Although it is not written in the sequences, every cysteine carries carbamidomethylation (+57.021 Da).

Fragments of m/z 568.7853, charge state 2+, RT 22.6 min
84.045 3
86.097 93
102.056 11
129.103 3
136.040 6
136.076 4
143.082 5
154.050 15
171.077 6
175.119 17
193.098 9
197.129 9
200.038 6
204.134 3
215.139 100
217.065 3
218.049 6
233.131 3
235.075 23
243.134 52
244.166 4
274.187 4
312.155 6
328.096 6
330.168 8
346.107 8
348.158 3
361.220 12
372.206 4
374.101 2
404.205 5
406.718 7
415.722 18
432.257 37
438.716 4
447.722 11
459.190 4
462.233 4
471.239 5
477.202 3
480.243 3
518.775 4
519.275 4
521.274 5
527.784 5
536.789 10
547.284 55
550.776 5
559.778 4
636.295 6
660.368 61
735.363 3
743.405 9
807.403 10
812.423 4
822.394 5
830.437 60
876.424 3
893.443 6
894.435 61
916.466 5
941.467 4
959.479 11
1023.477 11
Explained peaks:
175.119: y1
274.187: y2
361.220: y3
432.257: y4
547.284: y5
660.368: y6
807.403: y7
404.205: y7²⁺
894.435: y8
447.722: y8²⁺
1023.477: y9
243.134: b2
330.168: b3
477.202: b4
743.405: y7-CH4SO
372.206: y7-CH4SO²⁺
830.437: y8-CH4SO
876.424: y8-H2O
415.722: y8-CH4SO²⁺
438.716: y8-H2O²⁺
959.479: y9-CH4SO
312.155: b3-H2O
459.190: b4-H2O
215.139: a2
536.789: parent-CH4SO²⁺
559.778: parent-H2O²⁺
217.065: internal-SM(ox)-H2O
235.075: internal-SM(ox)
348.158: internal-SM(ox)L
84.045: immonium E-H2O
86.097: immonium L/I
102.056: immonium E
Putative IDs:
1) LESM(ox)LDASVR | 0.99
Monoisotopic mass: 1135.5543 Da
Error: +1.5 ppm
Cleavages seen: 9 of 9
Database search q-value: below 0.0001
Precursor neutral mass: 1135.556 Da
Residues whose order the peaks leave open: none
Probably mixed in: EIASVDGPYGK (2+), giving y2 204.134, y5 521.274, y6 636.295, y7 735.363, y8 822.394, y9 893.443

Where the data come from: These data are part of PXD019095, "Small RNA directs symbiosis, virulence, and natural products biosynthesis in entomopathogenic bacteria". Species of origin: Photorhabdus laumondii. Peptides were produced with trypsin as the protease. The measurements were made on Q Exactive.